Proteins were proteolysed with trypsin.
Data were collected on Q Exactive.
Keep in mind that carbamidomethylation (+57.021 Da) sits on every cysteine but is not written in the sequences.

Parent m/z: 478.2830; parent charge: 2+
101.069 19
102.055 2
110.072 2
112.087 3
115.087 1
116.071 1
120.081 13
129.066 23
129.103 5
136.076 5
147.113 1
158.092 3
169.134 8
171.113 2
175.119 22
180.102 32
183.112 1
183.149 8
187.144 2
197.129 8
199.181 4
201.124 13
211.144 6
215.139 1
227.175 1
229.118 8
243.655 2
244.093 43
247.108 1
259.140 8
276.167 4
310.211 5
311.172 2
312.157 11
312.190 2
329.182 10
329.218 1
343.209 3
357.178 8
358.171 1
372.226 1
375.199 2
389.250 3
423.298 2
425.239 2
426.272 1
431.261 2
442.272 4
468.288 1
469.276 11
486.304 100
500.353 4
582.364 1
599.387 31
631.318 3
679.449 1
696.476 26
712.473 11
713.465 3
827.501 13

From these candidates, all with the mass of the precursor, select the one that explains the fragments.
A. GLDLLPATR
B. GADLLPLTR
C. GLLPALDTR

Option B: GADLLPLTR. b and y ion matches: 3 for A, 11 for B and 3 for C.

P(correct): 0.99
Annotation: 112.087 [imm(R-NH3)], 129.066 [b2], 158.092 [y1-NH3], 175.119 [y1], 183.149 [internal LP-CO], 187.144 [internal LT-CO], 197.129 [internal LT-H2O], 199.181 [internal LL-CO], 201.124 [internal DL-CO], 211.144 [internal LP], 215.139 [internal LT], 227.175 [internal LL], 229.118 [internal DL], 243.655 [y4++], 244.093 [b3], 259.140 [y2-NH3], 276.167 [y2], 312.190 [internal PLT], 329.182 [a4], 357.178 [b4], 372.226 [y3-NH3], 389.250 [y3], 469.276 [p-H2O++], 486.304 [y4], 582.364 [y5-NH3], 599.387 [y5], 712.473 [y6], 827.501 [y7]